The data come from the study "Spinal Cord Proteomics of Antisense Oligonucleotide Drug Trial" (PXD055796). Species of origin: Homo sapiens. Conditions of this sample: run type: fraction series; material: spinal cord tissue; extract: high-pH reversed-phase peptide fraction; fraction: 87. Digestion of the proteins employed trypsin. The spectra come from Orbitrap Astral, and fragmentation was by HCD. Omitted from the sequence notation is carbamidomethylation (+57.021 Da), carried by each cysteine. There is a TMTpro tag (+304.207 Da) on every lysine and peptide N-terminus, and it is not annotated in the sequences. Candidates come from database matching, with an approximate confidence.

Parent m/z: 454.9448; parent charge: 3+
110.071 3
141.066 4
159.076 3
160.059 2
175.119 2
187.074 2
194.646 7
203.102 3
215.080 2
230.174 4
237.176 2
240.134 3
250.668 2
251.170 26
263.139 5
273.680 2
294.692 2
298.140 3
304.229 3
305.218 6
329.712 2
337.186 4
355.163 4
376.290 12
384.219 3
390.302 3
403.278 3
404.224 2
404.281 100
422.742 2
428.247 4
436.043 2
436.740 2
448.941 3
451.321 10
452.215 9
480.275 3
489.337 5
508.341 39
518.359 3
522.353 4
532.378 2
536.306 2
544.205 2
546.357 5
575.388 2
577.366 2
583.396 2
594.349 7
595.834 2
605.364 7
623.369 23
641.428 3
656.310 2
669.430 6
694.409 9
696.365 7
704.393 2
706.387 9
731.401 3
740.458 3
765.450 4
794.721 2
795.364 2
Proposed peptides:
1. VPPAADGK - high, 99%
Calculated mass: 1361.8164 Da | Precursor error: -2.8 ppm | Explained intensity: 59% | Cleavages seen: 6 of 7 | From protein: Cell cycle exit and neuronal differentiation protein 1 (CEND1, Q8N111)
Ions assigned:
  240.134 internal-PAA
  337.186 internal-PPAA
  355.163 internal-PAAD
  376.290 a1
  404.281 b1
  422.742 y6-H2O 2+
  448.941 precursor-H2O 3+
  451.321 y1
  452.215 internal-PPAAD
  480.275 y7 2+
  508.341 y2
  605.364 y3-H2O
  623.369 y3
  641.428 a4
  669.430 b4
  694.409 y4
  740.458 b5
  765.450 y5